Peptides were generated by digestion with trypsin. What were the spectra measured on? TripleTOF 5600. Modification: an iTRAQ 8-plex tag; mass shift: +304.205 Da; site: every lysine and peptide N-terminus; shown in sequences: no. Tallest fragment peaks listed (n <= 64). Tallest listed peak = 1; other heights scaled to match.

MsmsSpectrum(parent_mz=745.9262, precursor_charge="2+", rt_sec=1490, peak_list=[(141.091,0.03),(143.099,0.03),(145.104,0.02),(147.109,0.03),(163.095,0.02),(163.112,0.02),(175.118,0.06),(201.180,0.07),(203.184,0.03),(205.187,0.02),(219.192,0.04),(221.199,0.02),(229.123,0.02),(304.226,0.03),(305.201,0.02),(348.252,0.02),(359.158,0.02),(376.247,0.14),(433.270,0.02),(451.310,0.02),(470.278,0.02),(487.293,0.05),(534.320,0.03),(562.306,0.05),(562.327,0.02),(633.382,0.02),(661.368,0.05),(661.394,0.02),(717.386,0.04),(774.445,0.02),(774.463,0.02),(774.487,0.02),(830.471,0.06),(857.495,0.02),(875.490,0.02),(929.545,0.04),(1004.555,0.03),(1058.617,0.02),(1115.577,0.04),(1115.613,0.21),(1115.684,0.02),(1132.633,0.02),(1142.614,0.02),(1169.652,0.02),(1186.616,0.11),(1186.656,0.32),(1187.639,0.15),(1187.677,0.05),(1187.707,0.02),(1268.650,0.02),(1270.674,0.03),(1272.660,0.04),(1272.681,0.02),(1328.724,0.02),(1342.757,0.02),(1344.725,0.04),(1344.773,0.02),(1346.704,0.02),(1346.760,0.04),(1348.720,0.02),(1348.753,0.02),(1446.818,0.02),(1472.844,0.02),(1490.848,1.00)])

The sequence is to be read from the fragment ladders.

The precursor appears at m/z 745.9262 with charge 2+; its neutral mass is 1489.838 Da.

y ladder as read from the C-terminus, with water plus a proton (19.018) as the base:
y1 175.118: +156.100 = R
y ion 487.293: +312.175 = a gap of unknown composition
y ion 717.386: +230.093 = possibly E + T, or M + V
y ion 830.471: +113.085 = L/I
y ion 929.545: +99.074 = V
y ion 1115.613: +186.068 = possibly W, or A + D, or E + G
What is left from the last y ion to MH+: 375.23 = A with the terminal +304.21

b ladder, starting at 1.007 for a proton, read from the N-terminus:
b1 376.247: +375.240 = A with the terminal +304.21
b2 433.270: +57.023 = G
b3 562.306: +129.036 = E
b4 661.394: +99.088 = V
b5 774.463: +113.069 = L/I
b7 1004.555: +230.092 = possibly E + T, or M + V
b8 1132.633: +128.078 = Q
Step from the final b ion to the whole peptide (MH+ - H2O): 340.20 = a gap of unknown composition

Joining the ladders at b 1132.633 and y 175.118: 184.10 = possibly A + L/I, or P + S

So far the sequence reads AGEVL[230.092]Q[184.10]R, with masses in place of the unread parts. L = Leu or Ile.

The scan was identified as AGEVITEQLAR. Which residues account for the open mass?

230.092 = TE (calculated 230.090)
184.10 = LA (calculated 184.121)
The peptide's calculated mass is 1489.841 Da.

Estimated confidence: near certain, 99%
Peak assignments: y1 (175.12), y4 (487.29), y6 (717.39), y7 (830.47), y8 (929.55), y10 (1115.61), b1 (376.25), b2 (433.27), b3 (562.31), b4 (661.39), b5 (774.46), b7 (1004.56), b8 (1132.63), y4-NH3 (470.28), b6-H2O (857.50), b8-NH3 (1115.58), a1 (348.25), a3 (534.32), a4 (633.38), p (1490.85), TEQ internal (359.16)